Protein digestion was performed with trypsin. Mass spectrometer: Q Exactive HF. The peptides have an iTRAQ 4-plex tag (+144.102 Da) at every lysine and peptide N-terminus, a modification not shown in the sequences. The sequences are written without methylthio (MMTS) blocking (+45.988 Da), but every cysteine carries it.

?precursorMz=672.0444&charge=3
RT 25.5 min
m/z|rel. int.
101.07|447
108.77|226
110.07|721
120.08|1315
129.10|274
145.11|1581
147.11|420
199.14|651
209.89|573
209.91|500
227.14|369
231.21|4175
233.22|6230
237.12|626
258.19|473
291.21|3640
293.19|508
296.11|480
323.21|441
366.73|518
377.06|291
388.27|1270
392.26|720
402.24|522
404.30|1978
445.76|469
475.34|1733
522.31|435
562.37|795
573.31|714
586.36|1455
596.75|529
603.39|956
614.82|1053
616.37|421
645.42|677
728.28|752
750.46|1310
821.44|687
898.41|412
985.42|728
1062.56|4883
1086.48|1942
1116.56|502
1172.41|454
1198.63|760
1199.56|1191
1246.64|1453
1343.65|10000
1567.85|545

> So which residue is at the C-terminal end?
Residue: lysine (K).

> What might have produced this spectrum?
#1 KVESASGDTTFQALK 99%

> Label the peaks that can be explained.
Imm-Q = 101.07 | Imm-F = 120.08 | tag ion = 145.11 | y1+ = 291.21 | b3++ = 323.21 | b4++ = 366.73 | b5++ = 402.24 | y2+ = 404.30 | b6++ = 445.76 | y3+ = 475.34 | b9-H2O++ = 573.31 | y4-NH3+ = 586.36 | y4+ = 603.39 | b3+ = 645.42 | y5+ = 750.46 | b8+ = 1062.56 | b10-H2O+ = 1246.64

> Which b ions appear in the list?
b3, b4, b5, b6 and b8.

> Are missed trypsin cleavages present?
1, after K1.

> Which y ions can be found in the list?
y1, y2, y3, y4 and y5.

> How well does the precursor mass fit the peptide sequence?
The calculated m/z is 672.0442, so the error is +0.3 ppm.